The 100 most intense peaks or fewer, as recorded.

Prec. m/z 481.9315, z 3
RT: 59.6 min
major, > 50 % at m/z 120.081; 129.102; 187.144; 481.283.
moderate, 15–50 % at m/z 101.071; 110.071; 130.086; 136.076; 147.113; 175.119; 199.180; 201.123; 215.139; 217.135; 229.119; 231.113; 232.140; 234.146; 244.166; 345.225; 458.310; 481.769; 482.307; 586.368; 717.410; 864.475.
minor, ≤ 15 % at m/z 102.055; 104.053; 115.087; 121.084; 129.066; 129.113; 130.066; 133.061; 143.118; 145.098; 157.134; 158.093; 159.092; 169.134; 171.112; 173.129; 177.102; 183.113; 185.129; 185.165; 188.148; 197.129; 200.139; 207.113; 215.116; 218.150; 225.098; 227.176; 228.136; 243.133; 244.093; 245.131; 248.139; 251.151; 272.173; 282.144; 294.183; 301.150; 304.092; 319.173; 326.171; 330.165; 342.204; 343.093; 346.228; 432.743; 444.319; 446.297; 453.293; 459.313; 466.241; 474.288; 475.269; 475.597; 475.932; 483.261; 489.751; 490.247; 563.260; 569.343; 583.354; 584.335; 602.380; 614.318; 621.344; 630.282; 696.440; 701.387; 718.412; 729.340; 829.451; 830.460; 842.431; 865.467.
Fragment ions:
175.119 → y1
232.140 → y2
345.225 → y3
458.310 → y4
586.368 → y5
701.387 → y6
829.451 → y8
215.139 → b2
158.093 → y1-NH3
215.116 → y2-NH3
569.343 → y5-NH3
197.129 → b2-H2O
187.144 → a2
244.093 → int. GAD
301.150 → int. TAGA
330.165 → int. LDT
342.204 → int. ILD
101.071 → immonium Q
129.113 → immonium R
188.148 → a2 isotope
346.228 → y3 isotope
459.313 → y4 isotope
830.460 → y8 isotope
First choice: TILDTAGADQLIGR
Confidence: secure, 99%
Theoretical neutral mass: 1442.7729 Da
Precursor error: -0.2 ppm
Residues the ladder does not order: T1-I2, L3-A6, G7-A8

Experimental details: Organism(s): Maribacter sp. MAR_2009_72. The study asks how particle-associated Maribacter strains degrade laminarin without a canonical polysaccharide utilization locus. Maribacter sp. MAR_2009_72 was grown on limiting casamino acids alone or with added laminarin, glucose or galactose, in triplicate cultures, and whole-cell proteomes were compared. Digestion protease: trypsin. Fragmentation: HCD; instrument: Q Exactive HF.